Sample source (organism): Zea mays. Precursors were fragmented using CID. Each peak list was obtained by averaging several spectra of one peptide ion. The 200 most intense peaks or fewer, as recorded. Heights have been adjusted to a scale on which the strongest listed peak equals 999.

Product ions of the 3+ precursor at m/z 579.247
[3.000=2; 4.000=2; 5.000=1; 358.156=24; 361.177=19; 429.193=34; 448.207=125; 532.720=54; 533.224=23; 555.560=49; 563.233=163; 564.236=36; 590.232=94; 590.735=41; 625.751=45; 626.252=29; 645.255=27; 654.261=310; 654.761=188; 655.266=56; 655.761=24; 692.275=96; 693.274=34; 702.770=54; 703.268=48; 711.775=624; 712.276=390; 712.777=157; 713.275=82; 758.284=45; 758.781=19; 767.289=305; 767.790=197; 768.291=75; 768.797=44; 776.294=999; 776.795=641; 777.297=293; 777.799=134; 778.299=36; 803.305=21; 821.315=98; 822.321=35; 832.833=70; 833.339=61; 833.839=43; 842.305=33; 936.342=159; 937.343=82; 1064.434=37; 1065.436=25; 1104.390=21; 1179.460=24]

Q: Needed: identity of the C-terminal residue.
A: Residue: arginine (R).

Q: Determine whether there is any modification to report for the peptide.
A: No.

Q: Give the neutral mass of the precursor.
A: Neutral mass = 3 × (m/z − 1.00728) = 1734.719 Da.

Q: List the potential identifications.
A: ALEDGADKDEEDSEGR
Certainty: 0.99

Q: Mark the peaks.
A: int LED at 358.156 | y3 at 361.177 | b4 at 429.193 | y4 at 448.207 | y9^2 at 532.720 | y9^2 M+1 at 533.224 | y15^3 at 555.560 | y5 at 563.233 | y5 M+1 at 564.236 | y10^2 at 590.232 | y10^2 M+1 at 590.735 | y11^2 at 625.751 | y11^2 M+1 at 626.252 | y12-H2O^2 at 645.255 | y12^2 at 654.261 | y12^2 M+1 at 654.761 | y12^2 M+2 at 655.266 | y12^2 M+3 at 655.761 | y6 at 692.275 | y6 M+1 at 693.274 | y13-H2O^2 at 702.770 | y13-H2O^2 M+1 at 703.268 | y13^2 at 711.775 | y13^2 M+1 at 712.276 | y13^2 M+2 at 712.777 | y13^2 M+3 at 713.275 | y14-H2O^2 at 767.289 | y14-H2O^2 M+1 at 767.790 | y14-H2O^2 M+2 at 768.291 | y14-H2O^2 M+3 at 768.797 | y14^2 at 776.294 | y14^2 M+1 at 776.795 | y14^2 M+2 at 777.297 | y14^2 M+3 at 777.799 | y7-H2O at 803.305 | y7 at 821.315 | y7 M+1 at 822.321 | y15^2 at 832.833 | y15^2 M+1 at 833.339 | y15^2 M+2 at 833.839 | y8 at 936.342 | y8 M+1 at 937.343 | y9 at 1064.434 | y9 M+1 at 1065.436 | y10 at 1179.460